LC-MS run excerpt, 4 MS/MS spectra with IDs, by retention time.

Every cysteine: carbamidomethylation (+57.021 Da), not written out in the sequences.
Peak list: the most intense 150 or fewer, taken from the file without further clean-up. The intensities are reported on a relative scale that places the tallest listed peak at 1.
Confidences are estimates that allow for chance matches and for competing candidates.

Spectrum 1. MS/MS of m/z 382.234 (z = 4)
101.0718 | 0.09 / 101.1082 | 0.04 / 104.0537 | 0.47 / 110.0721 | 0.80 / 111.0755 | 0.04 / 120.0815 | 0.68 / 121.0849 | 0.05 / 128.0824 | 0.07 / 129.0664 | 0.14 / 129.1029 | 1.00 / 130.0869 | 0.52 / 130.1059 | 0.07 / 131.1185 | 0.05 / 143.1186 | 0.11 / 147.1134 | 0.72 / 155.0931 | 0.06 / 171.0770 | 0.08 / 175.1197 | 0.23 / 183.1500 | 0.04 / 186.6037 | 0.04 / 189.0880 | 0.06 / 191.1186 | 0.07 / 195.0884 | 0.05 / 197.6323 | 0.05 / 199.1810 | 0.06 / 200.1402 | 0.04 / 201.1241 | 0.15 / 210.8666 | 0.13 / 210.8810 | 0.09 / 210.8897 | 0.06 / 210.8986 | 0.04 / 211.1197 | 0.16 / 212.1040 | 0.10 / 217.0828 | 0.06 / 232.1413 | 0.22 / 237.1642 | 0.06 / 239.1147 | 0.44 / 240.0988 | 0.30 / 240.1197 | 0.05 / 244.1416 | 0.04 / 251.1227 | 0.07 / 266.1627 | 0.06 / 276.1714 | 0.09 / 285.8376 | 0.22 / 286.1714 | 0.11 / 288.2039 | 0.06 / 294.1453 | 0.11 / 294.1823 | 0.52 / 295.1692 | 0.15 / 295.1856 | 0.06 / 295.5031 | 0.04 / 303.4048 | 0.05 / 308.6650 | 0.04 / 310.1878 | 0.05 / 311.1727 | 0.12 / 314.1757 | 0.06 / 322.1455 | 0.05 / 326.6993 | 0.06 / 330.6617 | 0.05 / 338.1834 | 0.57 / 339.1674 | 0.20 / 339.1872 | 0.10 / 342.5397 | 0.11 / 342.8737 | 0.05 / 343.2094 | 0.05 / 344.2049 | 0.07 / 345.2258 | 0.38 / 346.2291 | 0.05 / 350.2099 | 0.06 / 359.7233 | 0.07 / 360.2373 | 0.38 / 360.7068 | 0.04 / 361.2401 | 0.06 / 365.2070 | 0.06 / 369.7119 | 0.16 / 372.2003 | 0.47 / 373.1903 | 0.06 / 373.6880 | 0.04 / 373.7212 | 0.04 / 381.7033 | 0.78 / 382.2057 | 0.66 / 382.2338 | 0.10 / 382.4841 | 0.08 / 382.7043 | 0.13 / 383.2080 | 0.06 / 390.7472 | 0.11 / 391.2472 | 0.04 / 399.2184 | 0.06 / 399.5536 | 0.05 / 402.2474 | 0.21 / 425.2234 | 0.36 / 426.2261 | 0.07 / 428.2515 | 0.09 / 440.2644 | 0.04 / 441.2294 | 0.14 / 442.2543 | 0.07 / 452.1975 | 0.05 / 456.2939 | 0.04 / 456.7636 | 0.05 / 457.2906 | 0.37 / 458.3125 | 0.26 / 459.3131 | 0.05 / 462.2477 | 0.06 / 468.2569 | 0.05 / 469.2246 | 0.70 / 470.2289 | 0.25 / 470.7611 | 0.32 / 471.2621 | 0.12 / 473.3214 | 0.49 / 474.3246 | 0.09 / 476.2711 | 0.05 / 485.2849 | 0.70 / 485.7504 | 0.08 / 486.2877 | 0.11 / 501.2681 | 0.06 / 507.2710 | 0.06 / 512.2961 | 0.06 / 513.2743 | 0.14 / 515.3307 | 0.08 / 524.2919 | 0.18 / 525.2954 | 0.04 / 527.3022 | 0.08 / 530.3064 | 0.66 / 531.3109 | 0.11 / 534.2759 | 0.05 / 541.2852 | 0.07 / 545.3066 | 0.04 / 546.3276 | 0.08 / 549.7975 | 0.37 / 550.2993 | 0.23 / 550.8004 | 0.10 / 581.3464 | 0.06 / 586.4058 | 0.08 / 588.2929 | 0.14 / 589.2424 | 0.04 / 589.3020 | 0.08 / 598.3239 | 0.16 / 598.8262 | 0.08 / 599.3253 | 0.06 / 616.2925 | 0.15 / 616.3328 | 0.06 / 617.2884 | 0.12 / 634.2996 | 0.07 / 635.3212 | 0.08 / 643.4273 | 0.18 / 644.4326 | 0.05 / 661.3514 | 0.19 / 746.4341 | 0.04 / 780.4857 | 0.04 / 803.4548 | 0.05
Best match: HKVGPNLHGLIGRK (99%)
Formula: C68H116N24O16
Marked peaks: 101.11 immonium K; 110.07 immonium H; 111.08 immonium H M+1; 129.10 y1-H2O; 130.09 y1-NH3; 130.11 y1-H2O M+1; 147.11 y1; 237.16 y4++; 266.16 b2; 295.17 b8+++; 295.50 b8+++ M+1; 308.67 b6-NH3++; 314.18 b9+++; 343.21 y3-NH3; 360.24 y3; 361.24 y3 M+1; 365.21 b7-NH3++; 373.72 b7++; 382.23 precursor++++; 382.48 precursor++++ M+1; 390.75 y7++; 391.25 y7++ M+1; 442.25 b8++; 456.29 y4-NH3; 462.25 b9-NH3++; 470.76 b9++; 471.26 b9++ M+1; 473.32 y4; 474.32 y4 M+1; 527.30 b10++; 581.35 y11++; 586.41 y5; 643.43 y6; 644.43 y6 M+1; 746.43 b7; 780.49 y7

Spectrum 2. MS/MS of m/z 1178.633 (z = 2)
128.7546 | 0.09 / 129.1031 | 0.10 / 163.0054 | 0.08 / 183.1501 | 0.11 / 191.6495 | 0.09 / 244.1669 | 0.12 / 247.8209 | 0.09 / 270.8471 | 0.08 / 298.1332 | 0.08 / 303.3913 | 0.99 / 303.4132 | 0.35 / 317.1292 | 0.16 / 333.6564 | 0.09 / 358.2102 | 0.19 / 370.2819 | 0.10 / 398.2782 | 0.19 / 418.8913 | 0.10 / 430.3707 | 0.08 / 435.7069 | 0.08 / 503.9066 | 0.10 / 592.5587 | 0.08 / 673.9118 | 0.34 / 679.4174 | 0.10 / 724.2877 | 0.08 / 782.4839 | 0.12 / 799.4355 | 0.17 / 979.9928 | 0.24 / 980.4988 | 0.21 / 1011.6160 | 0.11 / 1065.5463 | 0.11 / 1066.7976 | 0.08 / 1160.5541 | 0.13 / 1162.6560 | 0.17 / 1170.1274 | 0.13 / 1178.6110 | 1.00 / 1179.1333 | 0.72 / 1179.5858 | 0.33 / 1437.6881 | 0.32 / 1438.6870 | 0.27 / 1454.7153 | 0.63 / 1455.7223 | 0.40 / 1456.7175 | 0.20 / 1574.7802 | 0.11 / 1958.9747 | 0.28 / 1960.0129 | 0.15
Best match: KVAVPSTVHCDHLIEAQIGGPK (90%)
Formula: C103H170N30O31S
Marked peaks: 129.10 y1-H2O; 244.17 y2; 358.21 y4; 370.28 a4; 398.28 b4; 782.48 b8; 799.44 y8; 979.99 y18++; 980.50 y18++ M+1; 1162.66 y11; 1170.13 precursor-NH3++; 1574.78 y14; 1958.97 y18

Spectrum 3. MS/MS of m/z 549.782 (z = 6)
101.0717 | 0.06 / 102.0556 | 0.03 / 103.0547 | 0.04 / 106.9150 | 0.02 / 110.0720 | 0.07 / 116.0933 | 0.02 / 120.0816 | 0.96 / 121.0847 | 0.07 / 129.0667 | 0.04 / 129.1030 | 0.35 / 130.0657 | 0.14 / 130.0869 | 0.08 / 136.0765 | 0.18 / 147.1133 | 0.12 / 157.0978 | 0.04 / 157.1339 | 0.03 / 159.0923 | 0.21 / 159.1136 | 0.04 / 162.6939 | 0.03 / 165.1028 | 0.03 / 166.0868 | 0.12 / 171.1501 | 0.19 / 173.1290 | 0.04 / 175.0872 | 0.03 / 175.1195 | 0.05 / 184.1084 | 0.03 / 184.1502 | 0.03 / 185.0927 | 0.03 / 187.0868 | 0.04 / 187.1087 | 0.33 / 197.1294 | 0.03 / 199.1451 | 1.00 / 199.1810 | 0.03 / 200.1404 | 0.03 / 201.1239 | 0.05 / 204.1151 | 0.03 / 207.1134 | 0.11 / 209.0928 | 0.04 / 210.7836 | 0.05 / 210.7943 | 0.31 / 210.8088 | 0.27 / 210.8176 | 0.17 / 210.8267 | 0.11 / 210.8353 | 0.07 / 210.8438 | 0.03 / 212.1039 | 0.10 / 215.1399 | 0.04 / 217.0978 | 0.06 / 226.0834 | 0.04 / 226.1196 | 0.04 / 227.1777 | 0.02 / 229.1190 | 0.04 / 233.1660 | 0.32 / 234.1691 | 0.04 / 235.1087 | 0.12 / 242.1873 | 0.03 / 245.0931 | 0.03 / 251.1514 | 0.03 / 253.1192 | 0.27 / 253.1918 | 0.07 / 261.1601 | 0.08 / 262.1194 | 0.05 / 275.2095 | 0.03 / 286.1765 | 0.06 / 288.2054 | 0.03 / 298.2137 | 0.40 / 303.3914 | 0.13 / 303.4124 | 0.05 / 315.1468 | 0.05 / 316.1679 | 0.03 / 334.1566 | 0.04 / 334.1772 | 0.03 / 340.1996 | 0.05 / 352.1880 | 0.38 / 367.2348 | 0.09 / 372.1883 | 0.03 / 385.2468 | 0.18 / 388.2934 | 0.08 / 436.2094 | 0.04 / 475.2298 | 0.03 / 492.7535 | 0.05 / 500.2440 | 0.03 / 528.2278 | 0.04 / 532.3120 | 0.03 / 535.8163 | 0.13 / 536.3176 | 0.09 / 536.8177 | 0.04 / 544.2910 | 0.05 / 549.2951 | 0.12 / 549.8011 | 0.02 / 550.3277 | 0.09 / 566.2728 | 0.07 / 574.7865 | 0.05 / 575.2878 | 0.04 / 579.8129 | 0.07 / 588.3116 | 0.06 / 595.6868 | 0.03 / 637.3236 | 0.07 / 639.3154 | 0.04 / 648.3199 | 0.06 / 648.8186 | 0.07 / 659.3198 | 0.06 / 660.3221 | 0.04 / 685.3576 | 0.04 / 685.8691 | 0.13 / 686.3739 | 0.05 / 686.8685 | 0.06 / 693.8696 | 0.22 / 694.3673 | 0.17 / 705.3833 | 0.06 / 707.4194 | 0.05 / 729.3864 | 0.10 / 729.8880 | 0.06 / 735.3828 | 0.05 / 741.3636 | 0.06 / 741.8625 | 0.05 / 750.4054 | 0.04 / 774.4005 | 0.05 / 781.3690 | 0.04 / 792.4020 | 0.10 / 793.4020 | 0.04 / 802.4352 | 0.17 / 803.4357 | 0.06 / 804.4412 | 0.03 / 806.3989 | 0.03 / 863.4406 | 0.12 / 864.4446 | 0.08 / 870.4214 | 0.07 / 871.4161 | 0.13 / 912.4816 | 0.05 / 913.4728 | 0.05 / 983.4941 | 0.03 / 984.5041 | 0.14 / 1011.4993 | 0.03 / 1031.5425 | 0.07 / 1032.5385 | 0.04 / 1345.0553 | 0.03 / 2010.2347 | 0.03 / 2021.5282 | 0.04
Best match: FNGGGHINHTIFWQNLSPNKTQPSDDLKK (90%)
Formula: C147H221N43O44
Marked peaks: 101.07 immonium Q; 110.07 immonium H; 120.08 immonium F; 121.08 immonium F M+1; 129.10 y1-H2O; 130.09 y1-NH3; 147.11 y1; 159.09 immonium W; 245.09 b2-NH3; 262.12 b2; 275.21 y2; 340.20 internal PNK; 388.29 y3; 566.27 b11-NH3++; 574.79 b11++; 575.29 b11++ M+1; 639.32 b12-H2O++; 648.32 b12++; 648.82 b12++ M+1; 685.87 y12++; 686.37 y12++ M+1; 705.38 y6; 729.39 y13++; 729.89 y13++ M+1; 741.36 b13++; 741.86 b13++ M+1; 802.44 y7; 803.44 y7 M+1; 804.44 y7 M+2; 912.48 y8-H2O; 913.47 y8-NH3; 1031.54 y9; 1032.54 y9 M+1

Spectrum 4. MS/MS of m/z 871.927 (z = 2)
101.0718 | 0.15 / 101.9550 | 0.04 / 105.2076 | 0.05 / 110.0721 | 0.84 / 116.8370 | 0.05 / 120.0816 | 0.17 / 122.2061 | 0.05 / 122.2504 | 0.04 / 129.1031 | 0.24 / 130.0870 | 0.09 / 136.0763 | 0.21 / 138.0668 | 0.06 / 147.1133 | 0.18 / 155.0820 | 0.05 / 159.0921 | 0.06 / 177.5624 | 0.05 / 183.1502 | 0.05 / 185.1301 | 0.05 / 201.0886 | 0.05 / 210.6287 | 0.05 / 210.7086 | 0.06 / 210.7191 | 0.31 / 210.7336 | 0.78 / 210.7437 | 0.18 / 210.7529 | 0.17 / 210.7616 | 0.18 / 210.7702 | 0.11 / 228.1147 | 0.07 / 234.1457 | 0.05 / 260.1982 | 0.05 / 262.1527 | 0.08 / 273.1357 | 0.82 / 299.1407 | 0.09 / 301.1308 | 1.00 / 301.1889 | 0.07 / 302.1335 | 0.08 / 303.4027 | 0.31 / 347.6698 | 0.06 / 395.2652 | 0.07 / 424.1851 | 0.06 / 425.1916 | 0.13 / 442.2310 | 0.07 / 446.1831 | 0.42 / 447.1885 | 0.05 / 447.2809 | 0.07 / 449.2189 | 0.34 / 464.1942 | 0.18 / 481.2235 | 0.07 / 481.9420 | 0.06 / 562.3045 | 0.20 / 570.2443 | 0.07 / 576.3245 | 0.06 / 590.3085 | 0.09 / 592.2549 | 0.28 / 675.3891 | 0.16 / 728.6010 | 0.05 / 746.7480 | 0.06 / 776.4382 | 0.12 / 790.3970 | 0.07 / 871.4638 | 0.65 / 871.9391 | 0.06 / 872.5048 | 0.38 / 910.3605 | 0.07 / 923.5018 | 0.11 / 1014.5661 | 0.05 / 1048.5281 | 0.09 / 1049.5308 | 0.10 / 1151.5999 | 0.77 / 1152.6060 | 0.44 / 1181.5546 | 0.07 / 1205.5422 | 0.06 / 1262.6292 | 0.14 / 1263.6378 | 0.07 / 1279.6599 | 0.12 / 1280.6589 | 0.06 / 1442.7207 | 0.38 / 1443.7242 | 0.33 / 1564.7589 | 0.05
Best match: HYYQPMFTLIGGGMK (99%)
Formula: C81H119N19O20S2
Marked peaks: 101.07 immonium Q; 110.07 immonium H; 120.08 immonium F; 129.10 y1-H2O; 130.09 y1-NH3; 136.08 immonium Y; 147.11 y1; 273.14 a2; 301.13 b2; 302.13 b2 M+1; 446.18 b3-H2O; 447.19 b3-H2O M+1; 449.22 y5; 464.19 b3; 562.30 y6; 592.25 b4; 675.39 y7; 776.44 y8; 923.50 y9; 1151.60 y11; 1152.61 y11 M+1; 1181.55 b9; 1262.63 y12-NH3; 1263.64 y12-NH3 M+1; 1279.66 y12; 1280.66 y12 M+1; 1442.72 y13; 1443.72 y13 M+1

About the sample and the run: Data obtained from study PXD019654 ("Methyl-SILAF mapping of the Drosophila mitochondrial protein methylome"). Species: Drosophila melanogaster. Digestion of the proteins employed trypsin. The spectra were recorded with HCD fragmentation.